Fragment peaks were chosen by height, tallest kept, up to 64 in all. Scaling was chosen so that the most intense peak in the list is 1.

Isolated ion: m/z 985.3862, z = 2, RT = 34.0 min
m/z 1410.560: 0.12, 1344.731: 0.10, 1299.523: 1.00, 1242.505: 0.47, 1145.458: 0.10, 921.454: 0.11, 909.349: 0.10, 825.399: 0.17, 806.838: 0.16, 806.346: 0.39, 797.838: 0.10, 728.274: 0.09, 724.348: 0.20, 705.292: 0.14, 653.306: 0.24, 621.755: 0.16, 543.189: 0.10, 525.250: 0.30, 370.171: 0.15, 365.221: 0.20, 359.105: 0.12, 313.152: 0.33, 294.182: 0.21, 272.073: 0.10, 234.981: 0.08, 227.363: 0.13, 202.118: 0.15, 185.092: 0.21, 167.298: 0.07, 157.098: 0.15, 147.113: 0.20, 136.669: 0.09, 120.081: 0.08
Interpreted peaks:
147.113 → y1 +K
294.182 → y2 +F
365.221 → y3 +A
525.250 → y4 +C[Carbamidomethyl]
653.306 → y5 +Q
724.348 → y6 +A
825.399 → y7 +T
1145.458 → y9 +C[Carbamidomethyl]C[Carbamidomethyl]
1242.505 → y10 +P
621.755 → y10++
1299.523 → y11 +G
806.346 → y14++ +PSQ
272.073 → b2 +[Gln->pyro-Glu]-QC[Carbamidomethyl]
359.105 → b3 +S
543.189 → b5 +PS
728.274 → b7 +QG
1410.560 → y12-NH3
705.292 → y12-H2O++
797.838 → y14-NH3++
157.098 → internal-SP-CO
185.092 → internal-SP
313.152 → internal-PSQ
370.171 → internal-PSQG
120.081 → imm F
First choice: [Gln->pyro-Glu]-QC[Carbamidomethyl]SPSQGPC[Carbamidomethyl]C[Carbamidomethyl]TAQC[Carbamidomethyl]AFK
Conf.: 99%
Alternatives: none found
Modifications: cyclisation to pyroglutamate on the N-terminus, carbamidomethylation on C2, carbamidomethylation on C9, carbamidomethylation on C10 and carbamidomethylation on C14; Formula: C78H120N24O28S4; Monoisotopic mass: 1968.7587 Da; Backbone bonds with an ion: 13 of 16; Protein: Disintegrin and metalloproteinase domain-containing protein 10 (ADAM10, O14672); Position in protein: 502-518; Protein's organism: Homo sapiens; Observed mass: 1968.758 Da

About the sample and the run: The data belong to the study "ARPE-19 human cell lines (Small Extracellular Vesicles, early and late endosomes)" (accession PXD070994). Sample origin: Homo sapiens. Conditions of this sample: strain: ARPE-19; material: small extracellular vesicles. Digestion protease: trypsin. The instrument in this experiment was Q Exactive HF.